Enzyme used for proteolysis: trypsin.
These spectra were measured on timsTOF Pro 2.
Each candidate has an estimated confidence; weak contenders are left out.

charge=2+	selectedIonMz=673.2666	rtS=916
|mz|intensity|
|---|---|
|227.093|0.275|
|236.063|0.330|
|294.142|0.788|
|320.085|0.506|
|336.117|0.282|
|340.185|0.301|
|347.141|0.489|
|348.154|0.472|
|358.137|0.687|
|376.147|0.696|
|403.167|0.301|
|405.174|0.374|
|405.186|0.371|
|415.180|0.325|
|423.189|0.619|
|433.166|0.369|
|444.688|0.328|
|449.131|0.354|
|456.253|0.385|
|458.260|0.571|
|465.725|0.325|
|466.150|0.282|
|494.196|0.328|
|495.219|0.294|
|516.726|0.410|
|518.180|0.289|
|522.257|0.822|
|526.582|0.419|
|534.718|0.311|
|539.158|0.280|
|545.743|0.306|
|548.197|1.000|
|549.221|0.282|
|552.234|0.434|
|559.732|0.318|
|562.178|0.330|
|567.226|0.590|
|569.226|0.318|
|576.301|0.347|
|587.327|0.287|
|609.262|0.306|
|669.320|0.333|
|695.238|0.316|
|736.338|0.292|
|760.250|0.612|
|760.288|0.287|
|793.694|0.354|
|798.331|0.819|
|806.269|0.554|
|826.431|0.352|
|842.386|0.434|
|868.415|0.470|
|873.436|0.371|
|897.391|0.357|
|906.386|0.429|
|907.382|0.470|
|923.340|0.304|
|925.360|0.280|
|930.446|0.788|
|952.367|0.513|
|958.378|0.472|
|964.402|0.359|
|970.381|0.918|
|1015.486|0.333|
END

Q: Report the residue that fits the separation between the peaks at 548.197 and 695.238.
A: The difference is 147.041, which corresponds to methionine (M) with oxidation, residue mass 147.035.

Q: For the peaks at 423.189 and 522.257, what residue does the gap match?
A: Observed difference: 99.068. Matching residue: valine (V). Residue mass: 99.068.

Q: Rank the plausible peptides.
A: (pyro)-QTYGDM(ox)EVEM(ox)K - 99%

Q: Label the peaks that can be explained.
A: 294.142: y2 +M(ox)K; 423.189: y3 +E; 522.257: y4 +V; 798.331: y6 +M(ox)E; 970.381: y8 +GD; 567.226: y9 2+ +Y; 376.147: b3 +(pyro)-QTY; 433.166: b4 +G; 548.197: b5 +D; 695.238: b6 +M(ox); 923.340: b8 +EV; 458.260: y4-CH4SO; 906.386: y8-CH4SO; 952.367: y8-H2O; 358.137: b3-H2O; 806.269: b7-H2O; 348.154: a3; 405.174: a4; 336.117: internal-YGD; 449.131: internal-GDM(ox)E; 907.382: y8-CH4SO isotope